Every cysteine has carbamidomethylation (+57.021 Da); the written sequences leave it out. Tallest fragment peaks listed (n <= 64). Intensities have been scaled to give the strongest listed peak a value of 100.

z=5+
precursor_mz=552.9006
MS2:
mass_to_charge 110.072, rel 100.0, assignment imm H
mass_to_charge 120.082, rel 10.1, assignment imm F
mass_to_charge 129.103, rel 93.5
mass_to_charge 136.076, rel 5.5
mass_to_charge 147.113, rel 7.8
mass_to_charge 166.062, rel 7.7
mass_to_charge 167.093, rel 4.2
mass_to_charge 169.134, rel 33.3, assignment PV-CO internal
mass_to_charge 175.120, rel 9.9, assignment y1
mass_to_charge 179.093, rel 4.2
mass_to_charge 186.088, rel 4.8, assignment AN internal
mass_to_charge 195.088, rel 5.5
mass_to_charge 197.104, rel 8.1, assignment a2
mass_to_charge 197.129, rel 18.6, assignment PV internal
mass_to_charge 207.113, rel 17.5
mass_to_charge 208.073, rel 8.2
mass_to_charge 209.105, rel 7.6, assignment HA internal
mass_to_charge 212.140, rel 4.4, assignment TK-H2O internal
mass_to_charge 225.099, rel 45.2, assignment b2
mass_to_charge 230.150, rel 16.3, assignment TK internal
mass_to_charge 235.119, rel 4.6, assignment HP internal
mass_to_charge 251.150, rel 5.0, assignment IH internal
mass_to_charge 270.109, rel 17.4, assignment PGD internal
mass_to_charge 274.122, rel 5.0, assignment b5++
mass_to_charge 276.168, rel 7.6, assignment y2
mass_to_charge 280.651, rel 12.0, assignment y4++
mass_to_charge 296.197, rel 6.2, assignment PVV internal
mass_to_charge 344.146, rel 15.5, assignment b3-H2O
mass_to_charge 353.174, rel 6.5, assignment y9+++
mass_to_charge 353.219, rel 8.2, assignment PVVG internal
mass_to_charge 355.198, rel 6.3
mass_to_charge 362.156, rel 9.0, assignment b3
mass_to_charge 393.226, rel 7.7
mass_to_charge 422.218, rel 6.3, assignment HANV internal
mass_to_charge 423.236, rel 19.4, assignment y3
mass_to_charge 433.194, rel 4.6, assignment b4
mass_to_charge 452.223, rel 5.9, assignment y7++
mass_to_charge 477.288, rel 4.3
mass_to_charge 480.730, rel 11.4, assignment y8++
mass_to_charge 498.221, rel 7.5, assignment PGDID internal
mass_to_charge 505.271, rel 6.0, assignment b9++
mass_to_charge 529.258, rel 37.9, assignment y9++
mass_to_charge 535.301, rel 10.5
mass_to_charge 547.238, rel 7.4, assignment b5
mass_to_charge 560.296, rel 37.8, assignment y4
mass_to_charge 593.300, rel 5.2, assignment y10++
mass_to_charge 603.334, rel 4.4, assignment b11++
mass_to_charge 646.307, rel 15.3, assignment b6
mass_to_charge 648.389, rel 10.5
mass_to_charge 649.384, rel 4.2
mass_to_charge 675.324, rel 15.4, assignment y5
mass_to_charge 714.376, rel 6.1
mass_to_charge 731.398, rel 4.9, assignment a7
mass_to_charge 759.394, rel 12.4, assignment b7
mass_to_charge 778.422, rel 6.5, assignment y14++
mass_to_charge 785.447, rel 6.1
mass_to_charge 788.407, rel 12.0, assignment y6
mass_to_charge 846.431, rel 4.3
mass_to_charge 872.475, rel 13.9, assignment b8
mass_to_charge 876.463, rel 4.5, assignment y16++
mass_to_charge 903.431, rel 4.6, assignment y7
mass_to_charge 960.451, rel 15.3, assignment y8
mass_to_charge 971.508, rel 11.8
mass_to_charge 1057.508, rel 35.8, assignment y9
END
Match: SHHANVLIHPVVGLTKPGDIDHFTR (confidence 99%)
Mods: none; Elemental formula: C124H194N38O34; Precursor error: +1.7 ppm; Intensity explained: 74%; Backbone bonds with an ion: 19 of 24; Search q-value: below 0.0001; Protein match: Sulfate adenylyltransferase (cys-11, Q7SE75); Protein's organism: Neurospora crassa; Observed mass: 2759.467 Da; Residues the ladder does not order: S1-H2, P10-V11, V12-T15

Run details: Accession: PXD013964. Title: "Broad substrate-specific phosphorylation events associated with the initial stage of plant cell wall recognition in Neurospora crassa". The sample material stems from Neurospora crassa. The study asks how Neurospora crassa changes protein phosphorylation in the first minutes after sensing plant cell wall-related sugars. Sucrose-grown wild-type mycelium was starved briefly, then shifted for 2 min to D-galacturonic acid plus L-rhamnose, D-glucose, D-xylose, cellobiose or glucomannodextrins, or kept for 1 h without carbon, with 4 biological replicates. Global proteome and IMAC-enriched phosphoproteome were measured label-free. Recorded for this sample: strain: FGSC 2489; genotype: wild type; medium: Vogel's salts, pre-grown on 2% sucrose; treatment: D-xylose; dose: 2 mM; time: 2 minute. Protein cleavage by trypsin. Acquisition was done on Q Exactive.